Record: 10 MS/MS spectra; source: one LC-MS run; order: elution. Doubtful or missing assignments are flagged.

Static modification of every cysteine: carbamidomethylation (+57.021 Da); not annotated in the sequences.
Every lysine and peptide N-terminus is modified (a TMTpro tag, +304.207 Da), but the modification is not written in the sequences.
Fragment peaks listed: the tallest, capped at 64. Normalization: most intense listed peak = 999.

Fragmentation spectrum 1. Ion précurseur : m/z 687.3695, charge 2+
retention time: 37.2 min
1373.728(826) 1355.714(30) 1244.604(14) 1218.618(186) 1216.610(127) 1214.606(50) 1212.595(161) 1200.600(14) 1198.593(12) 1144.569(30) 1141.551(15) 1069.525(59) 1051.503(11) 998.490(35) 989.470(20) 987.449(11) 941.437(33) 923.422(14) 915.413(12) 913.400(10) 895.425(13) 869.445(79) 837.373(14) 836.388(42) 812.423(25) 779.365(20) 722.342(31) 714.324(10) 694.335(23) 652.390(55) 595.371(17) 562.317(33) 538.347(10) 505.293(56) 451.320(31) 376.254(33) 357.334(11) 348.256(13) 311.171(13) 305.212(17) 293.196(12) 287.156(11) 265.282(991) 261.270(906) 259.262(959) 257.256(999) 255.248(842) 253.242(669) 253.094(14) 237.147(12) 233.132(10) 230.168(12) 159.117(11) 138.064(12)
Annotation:
451.32  y1
538.35  y2
595.37  y3
652.39  y4
812.42  y5
869.45  y6
998.49  y7
376.25  b1
505.29  b2
562.32  b3
722.34  b4
779.37  b5
836.39  b6
923.42  b7
348.26  a1
895.43  a7
1373.73  parent
305.21  whole tag
Candidates, best first:
* AEGCGGSK [0.90]
Molecular formula: C44[13C]14H98N12[15N]4O19S | Share of listed intensity explained: 18% | Source protein: Solute carrier family 35 member F6 (Slc35f6, G3GXR3) | Taxon: Cricetulus griseus | Order not fixed by the main ion series: none

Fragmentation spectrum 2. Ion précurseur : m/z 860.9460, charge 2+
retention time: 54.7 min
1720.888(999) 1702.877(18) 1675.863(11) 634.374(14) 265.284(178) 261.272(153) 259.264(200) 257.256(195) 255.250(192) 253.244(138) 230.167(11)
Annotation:
634.37  b3
1720.89  parent
Candidates, best first:
* TEVCQTCSK [0.60]

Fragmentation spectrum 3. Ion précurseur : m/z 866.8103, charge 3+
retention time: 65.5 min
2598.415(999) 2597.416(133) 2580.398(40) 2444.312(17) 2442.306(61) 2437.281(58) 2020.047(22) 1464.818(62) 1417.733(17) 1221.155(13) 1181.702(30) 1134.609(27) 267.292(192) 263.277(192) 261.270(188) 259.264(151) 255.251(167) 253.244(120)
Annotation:
1134.61  y8
1417.73  y11
1181.70  b5
1464.82  b8
2020.05  b14
2598.42  parent
Candidates, best first:
* EVESKPGEPGGQTDQK [0.60]

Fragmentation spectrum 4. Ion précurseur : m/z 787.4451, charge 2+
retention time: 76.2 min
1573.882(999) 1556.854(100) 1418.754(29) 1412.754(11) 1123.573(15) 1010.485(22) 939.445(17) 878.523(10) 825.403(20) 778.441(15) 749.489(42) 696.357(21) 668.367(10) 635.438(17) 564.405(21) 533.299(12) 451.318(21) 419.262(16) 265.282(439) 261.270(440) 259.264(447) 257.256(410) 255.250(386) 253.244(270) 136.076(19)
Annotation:
451.32  y1
564.41  y2
635.44  y3
749.49  y4
878.52  y5
419.26  b1
533.30  b2
696.36  b3
825.40  b4
939.45  b5
1010.49  b6
1123.57  b7
668.37  a3
778.44  parent-H2O²⁺
1573.88  parent
136.08  imm. Y
Candidates, best first:
* NNYENALK [0.90]
Molecular formula: C57[13C]14H114N14[15N]4O21 | Share of listed intensity explained: 34% | Source protein: Tetraspanin (Tspan6, G3H5Y9) | Taxon: Cricetulus griseus | Order not fixed by the main ion series: none

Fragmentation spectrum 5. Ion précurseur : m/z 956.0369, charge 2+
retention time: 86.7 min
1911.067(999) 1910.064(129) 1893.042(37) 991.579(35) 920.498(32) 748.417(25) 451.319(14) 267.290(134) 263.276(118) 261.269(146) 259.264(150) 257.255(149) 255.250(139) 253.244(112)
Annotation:
451.32  y1
991.58  y7
748.42  b4
920.50  b6
1911.07  parent
Candidates, best first:
* VTQDATPGSALDK [0.90]
Molecular formula: C70[13C]14H141N17[15N]4O28 | Share of listed intensity explained: 50% | Order not fixed by the main ion series: V1-D4, A5-T6, P7-D12

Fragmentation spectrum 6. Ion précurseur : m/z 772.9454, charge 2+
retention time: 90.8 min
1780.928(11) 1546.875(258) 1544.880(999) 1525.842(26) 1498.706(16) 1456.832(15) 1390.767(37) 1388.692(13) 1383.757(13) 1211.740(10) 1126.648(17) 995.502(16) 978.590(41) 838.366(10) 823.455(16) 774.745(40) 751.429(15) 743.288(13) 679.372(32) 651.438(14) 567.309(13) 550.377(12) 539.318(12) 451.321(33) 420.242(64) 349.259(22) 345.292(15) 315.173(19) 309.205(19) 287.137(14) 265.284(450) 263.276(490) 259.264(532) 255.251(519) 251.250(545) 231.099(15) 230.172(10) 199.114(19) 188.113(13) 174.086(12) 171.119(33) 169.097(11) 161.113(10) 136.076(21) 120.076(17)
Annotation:
451.32  y1
651.44  y3
978.59  y6
420.24  b1
567.31  b2
995.50  b6
539.32  a2
1544.88  parent
Candidates, best first:
* DFPTETVK [0.90]
Molecular formula: C58[13C]14H115N11[15N]4O21 | Share of listed intensity explained: 26% | Source protein: Interferon-related developmental regulator 1 (Ifrd1, A0A8C2MY80) | Taxon: Cricetulus griseus | Order not fixed by the main ion series: P3-E5

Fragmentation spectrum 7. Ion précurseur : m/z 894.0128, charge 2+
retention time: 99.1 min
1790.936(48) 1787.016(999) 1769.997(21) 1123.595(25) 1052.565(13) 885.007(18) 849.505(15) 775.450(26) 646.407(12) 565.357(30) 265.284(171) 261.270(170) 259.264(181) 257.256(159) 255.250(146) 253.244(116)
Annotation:
565.36  y3
849.51  y6
646.41  b3
775.45  b4
1052.57  b6
1123.60  b7
885.01  parent-H2O²⁺
1787.02  parent
Candidates, best first:
* EVLEYNAVGGK [0.90]
Molecular formula: C68[13C]14H133N15[15N]4O24 | Share of listed intensity explained: 53% | Order not fixed by the main ion series: E1-L3, G9-K11

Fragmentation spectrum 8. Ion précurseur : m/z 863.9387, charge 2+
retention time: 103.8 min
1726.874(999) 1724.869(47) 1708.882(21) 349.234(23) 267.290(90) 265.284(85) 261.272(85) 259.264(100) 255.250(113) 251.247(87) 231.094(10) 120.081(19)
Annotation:
1726.87  parent
120.08  imm. F
Candidates, best first:
* SLDLEPCTGFQR [0.60]

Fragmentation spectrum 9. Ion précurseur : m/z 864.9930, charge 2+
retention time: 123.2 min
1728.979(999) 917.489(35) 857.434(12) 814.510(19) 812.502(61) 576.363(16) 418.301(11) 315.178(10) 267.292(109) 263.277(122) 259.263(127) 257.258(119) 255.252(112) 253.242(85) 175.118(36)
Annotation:
175.12  y1
812.50  y7
418.30  b1
576.36  b3
917.49  b6
1728.98  parent
Candidates, best first:
* LSAPEDPLVQSLR [0.90]
Molecular formula: C70[13C]7H130N18[15N]2O24 | Share of listed intensity explained: 62% | Source protein: Terpene cyclase/mutase family member (Lss, G3H8Y0) | Taxon: Cricetulus griseus | Order not fixed by the main ion series: S2-A3, P4-D6, P7-L12

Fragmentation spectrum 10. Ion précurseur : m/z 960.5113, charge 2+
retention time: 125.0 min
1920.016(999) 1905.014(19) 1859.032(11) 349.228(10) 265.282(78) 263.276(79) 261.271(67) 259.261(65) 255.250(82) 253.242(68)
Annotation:
1920.02  parent
Candidates, best first:
* TQADELPACLLSAAR [0.60]

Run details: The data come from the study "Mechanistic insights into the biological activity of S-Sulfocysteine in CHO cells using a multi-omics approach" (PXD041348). Derived from Cricetulus griseus. Recorded for this sample: run type: fraction series; strain: CHO-K1 GS; material: cells; extract: tryptic peptides, high pH reversed-phase fraction; fraction: fraction 2. Protease for the digest: trypsin. The mass spectrometer used for acquisition was timsTOF Pro.